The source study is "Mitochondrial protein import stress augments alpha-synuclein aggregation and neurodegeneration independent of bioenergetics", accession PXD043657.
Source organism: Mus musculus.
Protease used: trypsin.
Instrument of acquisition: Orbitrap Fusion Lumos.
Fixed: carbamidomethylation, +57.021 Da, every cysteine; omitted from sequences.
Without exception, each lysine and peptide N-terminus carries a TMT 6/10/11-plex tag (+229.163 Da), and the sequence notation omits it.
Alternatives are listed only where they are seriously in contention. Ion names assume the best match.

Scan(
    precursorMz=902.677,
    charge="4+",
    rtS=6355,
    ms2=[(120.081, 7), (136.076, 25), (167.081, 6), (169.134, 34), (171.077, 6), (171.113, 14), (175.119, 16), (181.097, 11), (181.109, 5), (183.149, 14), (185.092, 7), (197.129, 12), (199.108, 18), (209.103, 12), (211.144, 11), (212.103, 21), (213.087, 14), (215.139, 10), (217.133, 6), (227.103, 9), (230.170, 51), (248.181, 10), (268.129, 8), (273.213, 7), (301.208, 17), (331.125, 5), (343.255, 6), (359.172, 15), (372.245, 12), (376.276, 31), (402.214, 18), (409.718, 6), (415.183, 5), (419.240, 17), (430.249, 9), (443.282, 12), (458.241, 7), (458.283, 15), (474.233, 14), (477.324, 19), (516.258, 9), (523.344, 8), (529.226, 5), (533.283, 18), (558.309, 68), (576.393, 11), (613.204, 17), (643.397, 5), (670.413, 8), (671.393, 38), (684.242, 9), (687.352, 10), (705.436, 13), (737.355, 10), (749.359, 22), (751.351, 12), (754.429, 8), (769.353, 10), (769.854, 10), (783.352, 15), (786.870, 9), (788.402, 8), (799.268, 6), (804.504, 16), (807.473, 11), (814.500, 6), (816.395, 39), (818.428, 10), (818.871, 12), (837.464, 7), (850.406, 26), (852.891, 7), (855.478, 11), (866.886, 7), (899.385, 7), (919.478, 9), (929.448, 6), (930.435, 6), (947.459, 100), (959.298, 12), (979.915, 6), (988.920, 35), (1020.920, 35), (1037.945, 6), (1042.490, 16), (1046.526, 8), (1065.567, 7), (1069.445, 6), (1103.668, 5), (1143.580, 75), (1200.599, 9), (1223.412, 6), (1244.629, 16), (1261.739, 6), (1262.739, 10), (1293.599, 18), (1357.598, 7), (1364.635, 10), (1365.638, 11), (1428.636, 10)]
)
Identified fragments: 175.119 = y1 | 419.240 = y3 | 533.283 = y4 | 749.359 = y6 | 850.406 = y7 | 947.459 = y8 | 474.233 = y8^2 | 1046.526 = y9 | 1143.580 = y10 | 1244.629 = y11 | 301.208 = b1 | 372.245 = b2 | 443.282 = b3 | 558.309 = b4 | 671.393 = b5 | 818.428 = b6 | 919.478 = b7 | 1357.598 = b10 | 1428.636 = b11 | 783.352 = b12^2 | 818.871 = b13^2 | 1020.920 = b16^2 | 1069.445 = b17^2 | 402.214 = y3-NH3 | 516.258 = y4-NH3 | 929.448 = y8-H2O | 930.435 = y8-NH3 | 754.429 = b6-CH4SO | 855.478 = b7-CH4SO | 1293.599 = b10-CH4SO | 1364.635 = b11-CH4SO | 273.213 = a1 | 643.397 = a5 | 169.134 = internal PV-CO | 171.113 = internal TP-CO | 181.097 = internal TP-H2O | 181.109 = internal AH-CO | 183.149 = internal PL-CO | 185.092 = internal DP-CO | 197.129 = internal PV | 199.108 = internal TP | 209.103 = internal AH | 211.144 = internal PL | 212.103 = internal NP | 213.087 = internal DP | 215.139 = internal IT | 331.125 = internal SEN | 359.172 = internal NPF | 415.183 = internal PTSE | 529.226 = internal PTSEN | 120.081 = F immonium | 136.076 = Y immonium | 230.170 = whole tag | 1365.638 = b11-CH4SO iso1
Rank 1: AAADLM[+15.9949]TYCDAHACEDPLITPVPTSENPFR
Estimated confidence: 99%
PTMs: oxidation on M6
Theoretical neutral mass: 3606.6632 Da
Matched intensity: 66%
Cleavages seen: 22 of 29
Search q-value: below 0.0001
Protein match: Guanine nucleotide-binding protein G(I)/G(S)/G(O) subunit gamma-3 (Gng3, P63216)
Protein's organism: Mus musculus
Likely co-fragmented peptide: AEEQEPELTSTPNFVVEVTK, charge 3, m/z 902.48; its peaks: 376.276 = y1 | 430.249 = b2 | 477.324 = y2 | 576.393 = y3 | 687.352 = b4 | 705.436 = y4 | 804.504 = y5 | 816.395 = b5 | 1042.490 = b7 | 1261.739 = y9